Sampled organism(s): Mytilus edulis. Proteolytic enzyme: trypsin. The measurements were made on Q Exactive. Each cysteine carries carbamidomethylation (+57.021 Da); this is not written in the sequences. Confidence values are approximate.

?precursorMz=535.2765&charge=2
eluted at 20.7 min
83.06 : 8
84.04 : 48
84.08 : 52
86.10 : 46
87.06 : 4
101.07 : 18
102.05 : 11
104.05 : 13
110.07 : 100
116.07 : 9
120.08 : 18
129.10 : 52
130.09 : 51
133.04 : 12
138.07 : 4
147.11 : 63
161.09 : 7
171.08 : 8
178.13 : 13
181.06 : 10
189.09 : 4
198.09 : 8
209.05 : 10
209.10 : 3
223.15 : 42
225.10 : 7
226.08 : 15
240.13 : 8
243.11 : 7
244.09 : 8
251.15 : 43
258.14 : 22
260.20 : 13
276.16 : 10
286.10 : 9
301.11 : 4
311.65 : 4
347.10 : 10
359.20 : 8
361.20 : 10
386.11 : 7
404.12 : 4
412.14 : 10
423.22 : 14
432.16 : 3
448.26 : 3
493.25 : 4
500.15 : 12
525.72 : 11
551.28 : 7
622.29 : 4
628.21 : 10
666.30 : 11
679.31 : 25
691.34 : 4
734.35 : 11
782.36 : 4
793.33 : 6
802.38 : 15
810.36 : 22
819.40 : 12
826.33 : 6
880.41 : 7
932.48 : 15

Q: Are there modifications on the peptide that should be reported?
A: The answer is no.

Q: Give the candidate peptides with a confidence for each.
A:
1. HLQNEGMIK - firm

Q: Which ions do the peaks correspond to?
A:
84.04,imm E-18
84.08,imm K-17
86.10,imm L/I
87.06,imm N
101.07,imm Q
102.05,imm E
104.05,imm M
110.07,imm H
129.10,y1-18
130.09,y1-17
147.11,y1
223.15,a2
226.08,int NE-18
243.11,int QN
244.09,int NE
251.15,b2
260.20,y2
301.11,int NEG
311.65,b5^2
361.20,b3-18
432.16,int NEGM
448.26,y4
493.25,b4
622.29,b5
679.31,b6
691.34,y6
782.36,a7
793.33,b7-17
802.38,y7-17
810.36,b7
819.40,y7
932.48,y8

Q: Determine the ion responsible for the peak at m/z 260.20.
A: m/z 260.20 represents y2, namely the last 2 residues (IK), charge 1+.